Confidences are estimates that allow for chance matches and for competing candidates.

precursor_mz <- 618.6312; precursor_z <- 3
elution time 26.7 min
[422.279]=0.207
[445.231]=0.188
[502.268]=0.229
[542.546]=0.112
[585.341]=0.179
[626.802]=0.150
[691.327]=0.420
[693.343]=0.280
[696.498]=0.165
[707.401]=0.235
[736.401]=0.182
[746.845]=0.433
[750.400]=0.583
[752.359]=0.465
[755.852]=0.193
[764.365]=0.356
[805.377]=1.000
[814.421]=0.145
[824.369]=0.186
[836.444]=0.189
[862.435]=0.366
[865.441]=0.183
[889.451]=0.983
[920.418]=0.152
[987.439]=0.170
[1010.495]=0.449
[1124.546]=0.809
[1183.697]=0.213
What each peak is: y13²⁺ = 805.377, y9 = 1124.546, y8 = 1010.495, y12-H2O²⁺ = 746.845, y11²⁺ = 691.327, y6 = 707.401, y3 = 422.279, y12²⁺ = 755.852, y7 = 836.444, y10²⁺ = 626.802
Best candidate: MLVEEQNC(+71.04)EEGVFKK, probability 90%
Mods: propionamide on C8
Calculated mass: 1852.8699 Da
Matched intensity: 44%
Cleavages seen: 9 of 14
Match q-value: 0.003

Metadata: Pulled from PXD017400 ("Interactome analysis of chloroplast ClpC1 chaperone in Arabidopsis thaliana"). The sample is from Arabidopsis thaliana. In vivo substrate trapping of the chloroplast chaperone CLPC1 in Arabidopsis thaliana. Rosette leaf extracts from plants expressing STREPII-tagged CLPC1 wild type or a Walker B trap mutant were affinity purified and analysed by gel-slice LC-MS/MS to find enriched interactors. The digest was prepared with trypsin. Instrument of acquisition: Q Exactive.